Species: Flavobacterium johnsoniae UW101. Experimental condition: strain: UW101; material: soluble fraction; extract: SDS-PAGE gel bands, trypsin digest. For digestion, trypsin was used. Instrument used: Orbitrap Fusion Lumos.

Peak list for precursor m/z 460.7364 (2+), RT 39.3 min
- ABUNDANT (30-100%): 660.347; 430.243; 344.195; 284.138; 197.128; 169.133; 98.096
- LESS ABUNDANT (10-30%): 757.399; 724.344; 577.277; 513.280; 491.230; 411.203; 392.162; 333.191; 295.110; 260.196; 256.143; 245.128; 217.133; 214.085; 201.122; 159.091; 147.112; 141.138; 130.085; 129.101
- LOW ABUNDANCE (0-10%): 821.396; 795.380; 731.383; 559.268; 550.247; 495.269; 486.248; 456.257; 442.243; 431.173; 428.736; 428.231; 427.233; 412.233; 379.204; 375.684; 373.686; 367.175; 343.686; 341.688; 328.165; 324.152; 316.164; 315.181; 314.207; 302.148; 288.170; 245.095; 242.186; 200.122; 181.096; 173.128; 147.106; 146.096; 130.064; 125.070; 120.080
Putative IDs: {"(+26.02)-VAFM(+15.99)PWK": "90%"}
PTMs: an acetaldehyde adduct on the N-terminus and oxidation on M4
Share of listed intensity explained: 78%
Bond coverage: 6 of 6
Measured neutral mass: 919.458 Da
Assigned peaks: {"98.096": "a1", "120.080": "immonium F", "129.101": "y1-H2O", "130.085": "y1-NH3", "147.112": "y1", "159.091": "immonium W", "169.133": "a2", "197.128": "b2", "245.095": "internal M(+15.99)P", "256.143": "internal PW-CO", "284.138": "internal PW", "295.110": "internal FM(+15.99)", "315.181": "y2-H2O", "316.164": "y2-NH3", "333.191": "y2", "344.195": "b3", "392.162": "internal FM(+15.99)P", "412.233": "y3-H2O", "427.233": "b4-CH4SO", "428.736": "precursor-CH4SO(2+)", "430.243": "y3", "431.173": "internal M(+15.99)PW", "491.230": "b4", "513.280": "y4-CH4SO", "559.268": "y4-H2O", "577.277": "y4", "660.347": "y5-CH4SO", "724.344": "y5", "731.383": "y6-CH4SO", "795.380": "y6"}